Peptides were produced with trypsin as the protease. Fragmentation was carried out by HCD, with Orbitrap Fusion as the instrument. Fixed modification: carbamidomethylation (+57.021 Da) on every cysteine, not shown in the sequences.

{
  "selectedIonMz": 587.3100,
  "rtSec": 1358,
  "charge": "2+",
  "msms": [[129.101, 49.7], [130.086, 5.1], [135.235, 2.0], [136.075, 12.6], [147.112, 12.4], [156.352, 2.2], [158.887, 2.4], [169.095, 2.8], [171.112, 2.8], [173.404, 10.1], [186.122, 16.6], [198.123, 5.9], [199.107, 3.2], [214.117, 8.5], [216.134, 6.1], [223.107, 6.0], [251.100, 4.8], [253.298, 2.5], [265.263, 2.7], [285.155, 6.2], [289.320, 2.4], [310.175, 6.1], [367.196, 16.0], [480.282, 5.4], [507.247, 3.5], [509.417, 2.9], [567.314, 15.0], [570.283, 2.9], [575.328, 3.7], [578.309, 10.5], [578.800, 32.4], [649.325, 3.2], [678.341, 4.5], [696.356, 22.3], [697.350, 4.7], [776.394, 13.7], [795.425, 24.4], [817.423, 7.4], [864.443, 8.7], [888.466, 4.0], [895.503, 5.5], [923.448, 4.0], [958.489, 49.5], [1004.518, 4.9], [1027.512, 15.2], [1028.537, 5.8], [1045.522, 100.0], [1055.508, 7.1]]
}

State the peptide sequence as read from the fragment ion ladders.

The precursor ion (m/z 587.3100, charge 2+) has a neutral mass of 1172.605 Da.

y ions in order from the C-terminus, measured from water plus a proton (19.018):
y1 147.112: +128.094 = K
y2 310.175: +163.063 = Y
y3 367.196: +57.021 = G
y4 480.282: +113.086 = L/I
y5 567.314: +87.032 = S
y6 696.356: +129.042 = E
y7 795.425: +99.069 = V
y8 958.489: +163.064 = Y
y9 1045.522: +87.033 = S
Delta mass, final y ion to intact peptide (MH+): 128.09 = K

We read the b series from the N-terminus, starting from a proton (1.007):
b2 216.134: +215.127 = a mass that would fit K + S
b? 864.443: +648.309 = an open gap
b? 1027.512: +163.069 = Y
The gap from the last b ion to the whole peptide (MH+, less water) is 128.09, which corresponds to K

The sequence assigned to this spectrum is KSYVESIGYK, and its computed mass is 1172.608 Da. The mass differences alone cannot distinguish L from I.

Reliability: secure
Peaks accounted for: 129.101: y1-18 | 130.086: y1-17 | 136.075: Y immonium | 147.112: y1 | 171.112: int(IG) | 198.123: b2-18 | 199.107: b2-17 | 216.134: b2 | 310.175: y2 | 367.196: y3 | 480.282: y4 | 567.314: y5 | 578.309: prec-18^2 | 578.800: prec-17^2 | 678.341: y6-18 | 696.356: y6 | 795.425: y7 | 864.443: b8 | 958.489: y8 | 1027.512: b9 | 1045.522: y9